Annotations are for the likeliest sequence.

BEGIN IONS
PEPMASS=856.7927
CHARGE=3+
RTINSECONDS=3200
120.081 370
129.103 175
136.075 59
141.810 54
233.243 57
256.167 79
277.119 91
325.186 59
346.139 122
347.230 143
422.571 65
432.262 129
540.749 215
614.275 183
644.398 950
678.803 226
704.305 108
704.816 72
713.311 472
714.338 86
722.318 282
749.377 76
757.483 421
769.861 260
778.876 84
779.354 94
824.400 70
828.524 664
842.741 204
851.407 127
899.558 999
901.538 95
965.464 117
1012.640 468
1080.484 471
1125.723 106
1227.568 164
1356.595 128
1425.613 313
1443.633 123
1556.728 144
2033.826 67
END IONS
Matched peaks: 347.230 -> y3 +SLK; 644.398 -> y6 +PSI; 757.483 -> y7 +L; 828.524 -> y8 +A; 899.558 -> y9 +A; 1012.640 -> y10 +I; 1125.723 -> y11 +L; 432.262 -> b4; 749.377 -> b7 +SET; 965.464 -> b9 +SE; 1080.484 -> b10 +D; 540.749 -> b10++; 1227.568 -> b11 +F; 614.275 -> b11++; 1356.595 -> b12 +E; 678.803 -> b12++; 1443.633 -> b13 +S; 722.318 -> b13++; 1556.728 -> b14 +L; 129.103 -> y1-H2O; 1425.613 -> b13-H2O; 713.311 -> b13-H2O++; 769.861 -> b14-H2O++; 256.167 -> internal IAA; 277.119 -> internal FE; 120.081 -> immonium F
Proposed peptide: KGFVSETSEDFESLIAALPSISLK - 0.99
Modified residues: none; Theoretical neutral mass: 2567.3371 Da; Precursor mass error: +7.5 ppm; Bond coverage: 13 of 23; From protein: Cytidylate kinase (cmk, F0RGJ0); Location: 48-71; Species: Cellulophaga lytica

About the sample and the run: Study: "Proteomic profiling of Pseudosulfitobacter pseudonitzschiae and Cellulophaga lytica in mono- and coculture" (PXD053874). The study covers Cellulophaga lytica and Pseudosulfitobacter pseudonitzschiae. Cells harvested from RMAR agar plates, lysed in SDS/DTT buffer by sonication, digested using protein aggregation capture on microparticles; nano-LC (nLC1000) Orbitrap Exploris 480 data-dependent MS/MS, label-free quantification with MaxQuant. The sample: material: cells from agar colonies; medium: RMAR agar (1.2% agar). Proteolysis was carried out with trypsin. The peptide ions were fragmented by HCD; the mass spectrometer was Orbitrap Exploris 480.